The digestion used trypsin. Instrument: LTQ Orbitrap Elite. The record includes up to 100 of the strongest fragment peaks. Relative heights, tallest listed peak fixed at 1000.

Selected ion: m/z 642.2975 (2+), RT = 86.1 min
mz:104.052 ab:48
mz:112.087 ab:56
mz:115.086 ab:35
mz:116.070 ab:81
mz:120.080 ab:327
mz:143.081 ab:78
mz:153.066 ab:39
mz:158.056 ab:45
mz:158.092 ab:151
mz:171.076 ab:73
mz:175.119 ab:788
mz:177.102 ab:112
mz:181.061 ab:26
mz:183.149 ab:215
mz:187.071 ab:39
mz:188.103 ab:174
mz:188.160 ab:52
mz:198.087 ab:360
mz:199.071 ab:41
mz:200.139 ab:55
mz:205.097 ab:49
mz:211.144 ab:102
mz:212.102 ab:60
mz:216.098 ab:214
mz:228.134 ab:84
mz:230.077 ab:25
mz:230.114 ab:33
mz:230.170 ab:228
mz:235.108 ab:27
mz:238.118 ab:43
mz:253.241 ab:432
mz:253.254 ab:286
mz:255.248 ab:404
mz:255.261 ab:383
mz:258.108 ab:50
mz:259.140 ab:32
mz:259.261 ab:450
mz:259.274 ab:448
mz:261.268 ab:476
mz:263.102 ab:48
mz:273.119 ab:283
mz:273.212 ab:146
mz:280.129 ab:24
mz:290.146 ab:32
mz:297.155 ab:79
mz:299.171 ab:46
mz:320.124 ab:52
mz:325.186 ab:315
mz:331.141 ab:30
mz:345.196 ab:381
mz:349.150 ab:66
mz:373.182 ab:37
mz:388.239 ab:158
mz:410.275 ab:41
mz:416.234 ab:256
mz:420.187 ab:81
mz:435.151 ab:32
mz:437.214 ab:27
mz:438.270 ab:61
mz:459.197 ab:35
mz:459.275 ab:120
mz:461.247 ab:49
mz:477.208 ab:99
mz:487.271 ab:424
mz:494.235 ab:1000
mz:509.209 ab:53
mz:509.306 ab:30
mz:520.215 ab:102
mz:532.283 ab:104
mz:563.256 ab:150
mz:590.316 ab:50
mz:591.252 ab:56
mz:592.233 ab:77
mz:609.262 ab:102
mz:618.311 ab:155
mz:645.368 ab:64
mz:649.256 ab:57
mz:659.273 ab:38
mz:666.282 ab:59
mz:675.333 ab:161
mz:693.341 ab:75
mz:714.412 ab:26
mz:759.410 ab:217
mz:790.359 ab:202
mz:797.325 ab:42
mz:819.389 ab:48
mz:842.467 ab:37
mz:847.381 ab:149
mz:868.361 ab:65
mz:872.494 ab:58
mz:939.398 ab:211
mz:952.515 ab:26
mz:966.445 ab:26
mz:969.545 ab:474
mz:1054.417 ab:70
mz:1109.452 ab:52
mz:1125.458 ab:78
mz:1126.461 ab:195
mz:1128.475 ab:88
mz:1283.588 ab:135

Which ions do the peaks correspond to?
175.119 = y1, 290.146 = y2, 437.214 = y3, 494.235 = y4, 609.262 = y5, 666.282 = y6, 797.325 = y7, 868.361 = y8, 939.398 = y9, 345.196 = b1, 416.234 = b2, 487.271 = b3, 618.311 = b4, 675.333 = b5, 790.359 = b6, 847.381 = b7, 158.092 = y1-NH3, 273.119 = y2-NH3, 420.187 = y3-NH3, 477.208 = y4-NH3, 591.252 = y5-H2O, 592.233 = y5-NH3, 649.256 = y6-NH3, 388.239 = a2, 459.275 = a3, 590.316 = a4, 819.389 = a7, 1283.588 = precursor, 230.077 = GN(+0.98)G internal, 320.124 = N(+0.98)GF internal, 331.141 = AAMG internal, 435.151 = N(+0.98)GFD internal, 104.052 = immonium M, 112.087 = immonium R-NH3, 120.080 = immonium F, 230.170 = cleaved tag

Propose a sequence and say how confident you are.
(+229.16)-DAAMGN(+0.98)GFDR
Confidence: secure
Other possibilities: none close

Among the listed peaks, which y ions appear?
y1, y2, y3, y4, y5, y6, y7, y8 and y9.

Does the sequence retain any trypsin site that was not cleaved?
No.

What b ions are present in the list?
b1, b2, b3, b4, b5, b6 and b7.